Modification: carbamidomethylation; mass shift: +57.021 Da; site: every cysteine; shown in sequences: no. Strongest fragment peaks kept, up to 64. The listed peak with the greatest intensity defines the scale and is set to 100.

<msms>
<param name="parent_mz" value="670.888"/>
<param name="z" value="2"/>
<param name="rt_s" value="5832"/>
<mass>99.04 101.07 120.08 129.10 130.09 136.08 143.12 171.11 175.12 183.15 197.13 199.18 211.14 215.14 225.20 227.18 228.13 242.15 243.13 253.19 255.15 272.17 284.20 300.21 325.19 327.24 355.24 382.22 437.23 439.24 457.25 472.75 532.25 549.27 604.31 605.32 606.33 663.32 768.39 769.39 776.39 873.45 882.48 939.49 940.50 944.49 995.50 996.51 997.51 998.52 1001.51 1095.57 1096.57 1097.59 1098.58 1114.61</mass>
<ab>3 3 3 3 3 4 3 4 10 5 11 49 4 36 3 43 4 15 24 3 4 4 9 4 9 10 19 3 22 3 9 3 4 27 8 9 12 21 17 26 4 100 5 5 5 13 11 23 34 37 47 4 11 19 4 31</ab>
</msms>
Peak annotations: 175.12 = y1 +R; 549.27 = y4 +PYN; 663.32 = y5 +N; 776.39 = y6 +L; 873.45 = y7 +P; 437.23 = y7++; 944.49 = y8 +A; 472.75 = y8++; 1001.51 = y9 +G; 1114.61 = y10 +L; 227.18 = b2 +IL; 532.25 = y4-NH3; 1097.59 = y10-NH3; 199.18 = a2; 143.12 = int LG-CO; 171.11 = int LG; 183.15 = int PL-CO; 211.14 = int PL; 228.13 = int LN; 242.15 = int LGA; 284.20 = int LLG; 325.19 = int PLN; 355.24 = int LLGA; 136.08 = imm(Y)
Proposed peptides:
1. ILLGAPLNPYNR - 0.99
Elemental formula: C62H101N17O16; Intensity explained: 58%; Bond coverage: 8 of 11; From protein: NADH:flavin oxidoreductase/NADH oxidase N-terminal domain-containing protein (CHLRE_03g210513v5, A8JBW0); Organism: Chlamydomonas reinhardtii; Neutral mass: 1339.761 Da; Stretches of unproven order: P9-N11

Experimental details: Derived from Chlamydomonas reinhardtii. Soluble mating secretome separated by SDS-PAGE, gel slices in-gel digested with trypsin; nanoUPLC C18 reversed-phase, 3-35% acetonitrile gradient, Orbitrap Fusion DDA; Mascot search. Experimental condition: material: soluble secretome of mating gametes; extract: SDS-PAGE gel slice, tryptic digest. Proteolysis: trypsin. Spectra from Orbitrap Fusion.